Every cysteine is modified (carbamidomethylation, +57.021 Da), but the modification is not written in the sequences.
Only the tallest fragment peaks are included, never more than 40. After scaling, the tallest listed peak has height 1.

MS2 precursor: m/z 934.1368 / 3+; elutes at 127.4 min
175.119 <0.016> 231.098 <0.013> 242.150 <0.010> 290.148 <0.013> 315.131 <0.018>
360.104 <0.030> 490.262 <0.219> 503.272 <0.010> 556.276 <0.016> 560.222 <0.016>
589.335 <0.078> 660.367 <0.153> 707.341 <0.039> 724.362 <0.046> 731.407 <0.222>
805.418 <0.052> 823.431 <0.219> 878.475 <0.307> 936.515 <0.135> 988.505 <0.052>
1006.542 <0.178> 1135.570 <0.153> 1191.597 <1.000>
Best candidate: QLGEAGPAVLSIDEDIGEQFAAVSLDR
ID confidence: 99%
Molecular formula: C121H194N32O44; Precursor mass error: -1.5 ppm; Share of listed intensity explained: 64%; Backbone bonds with an ion: 14 of 26; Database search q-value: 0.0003; Protein's organism: Homo sapiens
Ions assigned: 175.12 -> y1; 242.15 -> b2; 290.15 -> y2; 315.13 -> internal GEQ; 360.10 -> internal DED; 490.26 -> y4; 556.28 -> b6; 589.34 -> y5; 660.37 -> y6; 707.34 -> b8-NH3; 724.36 -> b8; 731.41 -> y7; 805.42 -> b9-H2O; 823.43 -> b9; 878.48 -> y8; 936.52 -> b10; 1006.54 -> y9; 1135.57 -> y10

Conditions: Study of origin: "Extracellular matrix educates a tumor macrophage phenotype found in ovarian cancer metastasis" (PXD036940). Sample: Homo sapiens. The study asks whether the tumor extracellular matrix directly educates tumor-associated macrophage phenotypes in ovarian cancer omental metastasis. Patient metastatic tissues were decellularized, and their ECM composition was profiled by ECM-focused proteomics; these profiles were grouped into ECM composition groups and related to disease score and immune cell counts. Monocytes were then cultured on the decellularized tissues. Experimental condition: clinical group: ovarian cancer metastasis; extract: ECM enrichment, urea solubilization, trypsin digest. Proteins were subjected to digestion with trypsin. Acquired on Q Exactive.